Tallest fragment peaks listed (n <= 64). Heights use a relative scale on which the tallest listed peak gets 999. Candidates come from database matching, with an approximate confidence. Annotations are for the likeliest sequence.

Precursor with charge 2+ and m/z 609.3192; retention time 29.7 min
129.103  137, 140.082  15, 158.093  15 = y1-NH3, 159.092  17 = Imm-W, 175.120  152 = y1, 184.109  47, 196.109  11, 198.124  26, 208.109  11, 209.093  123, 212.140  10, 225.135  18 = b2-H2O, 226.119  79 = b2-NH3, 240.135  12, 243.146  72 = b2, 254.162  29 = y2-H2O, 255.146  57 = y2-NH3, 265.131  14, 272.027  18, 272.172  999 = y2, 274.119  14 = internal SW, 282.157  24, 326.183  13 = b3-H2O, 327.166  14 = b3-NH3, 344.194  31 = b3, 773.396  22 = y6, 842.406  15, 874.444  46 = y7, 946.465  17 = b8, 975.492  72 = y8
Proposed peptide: NKTTSWLDPR
Estimated probability: 99%
Modifications: none | Formula: C53H84N16O17 | Intensity explained: 78% | Bond coverage: 5 of 9 | Protein: Transcriptional coactivator YAP1 (YAP1, P46937) | Position in protein: 253-262 | Observed mass: 1216.624 Da | Residues the ladder does not order: N1-K2, S5-D8

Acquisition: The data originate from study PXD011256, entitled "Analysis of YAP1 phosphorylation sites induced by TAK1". This sample is of Homo sapiens origin. The study maps YAP residues phosphorylated by the kinase TAK1. Flag-tagged YAP was immunoprecipitated from HEK293T cells co-transfected with HA-tagged wild-type TAK1 or a kinase-dead TAK1 mutant, and its phosphorylation sites were compared by LC-MS/MS. Proteolysis was carried out with trypsin. Instrument and fragmentation method: LTQ Orbitrap Elite, HCD.